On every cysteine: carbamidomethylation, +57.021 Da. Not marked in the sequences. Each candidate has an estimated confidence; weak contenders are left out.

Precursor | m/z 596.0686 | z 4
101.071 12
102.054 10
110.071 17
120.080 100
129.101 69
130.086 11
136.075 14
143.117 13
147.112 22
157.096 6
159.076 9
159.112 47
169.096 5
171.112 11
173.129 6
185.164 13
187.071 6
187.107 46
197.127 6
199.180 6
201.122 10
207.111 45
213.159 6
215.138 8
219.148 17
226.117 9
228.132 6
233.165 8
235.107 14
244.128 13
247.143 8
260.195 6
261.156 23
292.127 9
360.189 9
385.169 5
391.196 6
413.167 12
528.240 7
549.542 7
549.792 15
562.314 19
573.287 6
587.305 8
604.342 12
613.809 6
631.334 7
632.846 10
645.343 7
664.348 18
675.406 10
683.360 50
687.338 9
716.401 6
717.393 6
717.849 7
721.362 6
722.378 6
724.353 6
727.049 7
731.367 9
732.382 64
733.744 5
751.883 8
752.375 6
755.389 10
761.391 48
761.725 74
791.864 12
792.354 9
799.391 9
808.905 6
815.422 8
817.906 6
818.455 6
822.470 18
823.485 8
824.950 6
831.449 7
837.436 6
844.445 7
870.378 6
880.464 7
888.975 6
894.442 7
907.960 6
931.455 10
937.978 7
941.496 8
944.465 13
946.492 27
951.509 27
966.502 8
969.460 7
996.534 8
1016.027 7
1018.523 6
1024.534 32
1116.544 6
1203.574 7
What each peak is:
m/z 147.112: y1 +K
m/z 261.156: y2 +N
m/z 562.314: y5 +STL
m/z 675.406: y6 +I
m/z 822.470: y7 +F
m/z 951.509: y8 +E
m/z 632.846: y11^2 +NAK
m/z 824.950: y14^2 +IRD
m/z 888.975: y15^2 +Q
m/z 946.492: y16^2 +D
m/z 631.334: y16^3
m/z 664.348: y17^3 +V
m/z 1024.534: y18^2 +G
m/z 683.360: y18^3
m/z 732.382: y19^3 +F
m/z 549.542: y19^4
m/z 761.391: y20^3 +S
m/z 187.107: b2 +VS
m/z 391.196: b4 +FG
m/z 129.101: y1-H2O
m/z 130.086: y1-NH3
m/z 244.128: y2-NH3
m/z 880.464: y15-NH3^2
m/z 937.978: y16-NH3^2
m/z 1016.027: y18-NH3^2
m/z 169.096: b2-H2O
m/z 159.112: a2
m/z 157.096: int GV
m/z 173.129: int IS-CO
m/z 197.127: int TL-H2O
m/z 201.122: int IS
m/z 207.111: int SF-CO
m/z 215.138: int TL
m/z 228.132: int LN
m/z 235.107: int SF
m/z 292.127: int SFG
m/z 101.071: imm(Q)
m/z 102.054: imm(E)
m/z 120.080: imm(F)
m/z 549.792: y19^4 isotope
m/z 761.725: y20^3 isotope
Leading candidate: VSFGVDQIRDNAKEFISTLNK
Estimated probability: 0.99
Close rivals: none
Modified residues: none
Precursor mass error: +2.8 ppm
Backbone bonds with an ion: 14 of 20
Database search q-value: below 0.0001
Organism: Bacteroides intestinalis
Measured neutral mass: 2380.245 Da
Residues the ladder does not order: I8-D10, N11-K13, S17-L19

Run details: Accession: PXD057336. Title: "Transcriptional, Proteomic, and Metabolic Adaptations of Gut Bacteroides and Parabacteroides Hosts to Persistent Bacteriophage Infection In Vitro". The peptides come from proteins digested with trypsin. MS2 spectra: HCD, acquired on Orbitrap Exploris 480.